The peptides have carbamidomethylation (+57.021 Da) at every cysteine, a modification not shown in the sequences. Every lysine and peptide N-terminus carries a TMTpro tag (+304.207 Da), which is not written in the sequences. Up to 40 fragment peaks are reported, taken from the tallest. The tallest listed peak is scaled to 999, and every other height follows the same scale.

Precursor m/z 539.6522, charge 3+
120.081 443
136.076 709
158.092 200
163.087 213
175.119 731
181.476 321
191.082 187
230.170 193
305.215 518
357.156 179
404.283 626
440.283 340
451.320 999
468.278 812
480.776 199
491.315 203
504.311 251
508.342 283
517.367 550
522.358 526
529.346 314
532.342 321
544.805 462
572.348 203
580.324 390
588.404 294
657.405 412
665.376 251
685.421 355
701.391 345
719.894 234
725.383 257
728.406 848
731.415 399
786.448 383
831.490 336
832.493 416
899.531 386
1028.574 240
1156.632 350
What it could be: {"RQELEQALGIR": 0.99}
Error: +1.1 ppm
Cleavages seen: 9 of 10
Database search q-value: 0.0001
Stretches of unproven order: L8-G9
Peaks accounted for:
175.119  y1
529.346  y5
657.405  y6
786.448  y7
899.531  y8
1028.574  y9
1156.632  y10
480.776  b5++
544.805  b6++
580.324  b7++
665.376  b9++
158.092  y1-NH3
572.348  b2-NH3
701.391  b3-NH3
305.215  cleaved tag

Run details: Species in the dataset: Homo sapiens and Mus musculus. Experimental condition: run type: fraction series; material: hippocampus; tmt channels: wild type and Crbn knockout mice (4 each); fraction: 14. Proteolytic enzyme: trypsin. Fragmentation by HCD; spectra measured on Orbitrap Eclipse.